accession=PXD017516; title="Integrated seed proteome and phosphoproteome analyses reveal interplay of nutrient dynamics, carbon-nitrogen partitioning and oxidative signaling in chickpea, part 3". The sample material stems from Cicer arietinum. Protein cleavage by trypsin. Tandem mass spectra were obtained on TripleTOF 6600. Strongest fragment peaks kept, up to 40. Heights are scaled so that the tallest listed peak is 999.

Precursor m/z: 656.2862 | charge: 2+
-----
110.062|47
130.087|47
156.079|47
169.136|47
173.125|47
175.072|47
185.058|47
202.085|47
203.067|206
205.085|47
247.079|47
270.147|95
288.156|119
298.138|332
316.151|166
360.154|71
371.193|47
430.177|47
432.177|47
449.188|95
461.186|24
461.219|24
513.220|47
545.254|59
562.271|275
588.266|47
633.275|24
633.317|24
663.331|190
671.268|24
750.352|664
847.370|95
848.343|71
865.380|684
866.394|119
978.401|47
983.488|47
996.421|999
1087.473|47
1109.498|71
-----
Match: DSIMDSTLNC(cam)R (secure)
Modified residues: carbamidomethylation on C10
Molecular formula: C50H86N16O21S2
Theoretical neutral mass: 1310.5595 Da
Mass error: -1.2 ppm
Bond coverage: 7 of 10
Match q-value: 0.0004
Measured neutral mass: 1310.558 Da
Order not shown by the fragments: D1-S2, N9-R11
Labelled peaks:
-----
110.062|47 (unassigned)
130.087|47 (unassigned)
156.079|47 (unassigned)
169.136|47 (unassigned)
173.125|47 (unassigned)
175.072|47 (a2)
185.058|47 (b2-H2O)
202.085|47 (unassigned)
203.067|206 (b2)
205.085|47 (unassigned)
247.079|47 (unassigned)
270.147|95 (unassigned)
288.156|119 (a3)
298.138|332 (b3-H2O)
316.151|166 (b3)
360.154|71 (unassigned)
371.193|47 (unassigned)
430.177|47 (unassigned)
432.177|47 (unassigned)
449.188|95 (y3)
461.186|24 (unassigned)
461.219|24 (unassigned)
513.220|47 (unassigned)
545.254|59 (y4-NH3)
562.271|275 (y4)
588.266|47 (unassigned)
633.275|24 (unassigned)
633.317|24 (unassigned)
663.331|190 (y5)
671.268|24 (unassigned)
750.352|664 (y6)
847.370|95 (y7-H2O)
848.343|71 (y7-NH3)
865.380|684 (y7)
866.394|119 (unassigned)
978.401|47 (y8-H2O)
983.488|47 (unassigned)
996.421|999 (y8)
1087.473|47 (unassigned)
1109.498|71 (y9)
-----